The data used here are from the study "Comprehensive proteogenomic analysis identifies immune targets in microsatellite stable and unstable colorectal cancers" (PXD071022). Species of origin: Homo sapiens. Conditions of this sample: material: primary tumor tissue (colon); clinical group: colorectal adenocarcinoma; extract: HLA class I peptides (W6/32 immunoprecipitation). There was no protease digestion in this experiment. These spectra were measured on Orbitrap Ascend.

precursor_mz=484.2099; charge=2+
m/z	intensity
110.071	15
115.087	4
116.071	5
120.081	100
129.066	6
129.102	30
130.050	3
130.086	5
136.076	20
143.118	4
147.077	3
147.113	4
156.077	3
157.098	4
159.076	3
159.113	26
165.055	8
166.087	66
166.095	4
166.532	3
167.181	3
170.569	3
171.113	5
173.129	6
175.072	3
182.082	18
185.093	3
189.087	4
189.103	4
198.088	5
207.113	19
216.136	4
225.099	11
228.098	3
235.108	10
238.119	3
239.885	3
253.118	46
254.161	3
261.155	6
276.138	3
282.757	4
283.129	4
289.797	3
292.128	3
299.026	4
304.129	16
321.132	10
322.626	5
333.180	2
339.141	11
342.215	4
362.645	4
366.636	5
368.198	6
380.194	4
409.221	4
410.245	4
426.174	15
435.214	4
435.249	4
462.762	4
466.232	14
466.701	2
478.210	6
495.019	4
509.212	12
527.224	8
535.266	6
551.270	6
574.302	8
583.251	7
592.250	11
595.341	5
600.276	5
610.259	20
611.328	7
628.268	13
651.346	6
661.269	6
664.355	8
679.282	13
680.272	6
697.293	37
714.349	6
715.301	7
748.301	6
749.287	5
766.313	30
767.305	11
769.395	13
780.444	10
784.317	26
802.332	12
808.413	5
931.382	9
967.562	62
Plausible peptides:
- NSHSTTSSF	0.99
Chemical formula: C39H58N12O17
Bonds covered: 6 of 8
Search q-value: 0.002
Protein match: Nuclear receptor coactivator 4 (NCOA4, Q13772)
Taxon: Homo sapiens
Stretches of unproven order: N1-H3
Peaks accounted for: Imm-F (120.081) | y1 (166.087) | y2 (253.118) | b7-H2O (697.293) | b8-H2O (784.317) | b6-H2O (610.259) | b4 (426.174) | Imm-H (110.071) | b6 (628.268) | b8 (802.332) | b5-H2O (509.212) | b3 (339.141) | int. SH (225.099) | y2-H2O (235.108) | b3-H2O (321.132) | b5 (527.224) | b7 (715.301) | a6 (600.276) | int. ST (189.087) | int. SS-CO (147.077) | int. SS (175.072)